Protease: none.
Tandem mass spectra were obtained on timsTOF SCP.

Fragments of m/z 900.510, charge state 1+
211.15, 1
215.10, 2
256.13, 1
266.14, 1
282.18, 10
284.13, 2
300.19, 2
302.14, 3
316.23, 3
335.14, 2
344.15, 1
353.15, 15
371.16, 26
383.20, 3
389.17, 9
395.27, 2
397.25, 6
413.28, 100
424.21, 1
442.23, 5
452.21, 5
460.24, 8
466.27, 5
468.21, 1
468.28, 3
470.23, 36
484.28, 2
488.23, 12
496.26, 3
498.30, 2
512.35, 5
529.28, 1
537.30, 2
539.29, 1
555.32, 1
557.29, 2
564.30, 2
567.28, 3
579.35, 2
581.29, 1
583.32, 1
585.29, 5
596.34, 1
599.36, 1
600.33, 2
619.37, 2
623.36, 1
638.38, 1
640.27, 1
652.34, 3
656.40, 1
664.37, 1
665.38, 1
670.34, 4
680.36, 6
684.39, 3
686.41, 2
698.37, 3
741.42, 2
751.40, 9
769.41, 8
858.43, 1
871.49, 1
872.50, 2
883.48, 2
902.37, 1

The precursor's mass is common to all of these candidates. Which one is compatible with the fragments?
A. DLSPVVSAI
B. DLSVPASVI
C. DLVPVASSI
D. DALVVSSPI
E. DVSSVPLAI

Option E: DVSSVPLAI.

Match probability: 99%
Fragment assignments: 211.15 = int(PL), 215.10 = b2, 282.18 = int(PLA), 302.14 = b3, 316.23 = y3, 371.16 = b4-H2O, 389.17 = b4, 395.27 = y4-H2O, 397.25 = int(SVPL), 413.28 = y4, 460.24 = a5, 470.23 = b5-H2O, 488.23 = b5, 512.35 = y5, 557.29 = a6, 567.28 = b6-H2O, 585.29 = b6, 680.36 = b7-H2O, 686.41 = y7, 698.37 = b7, 741.42 = a8, 751.40 = b8-H2O, 769.41 = b8, 883.48 = prec-NH3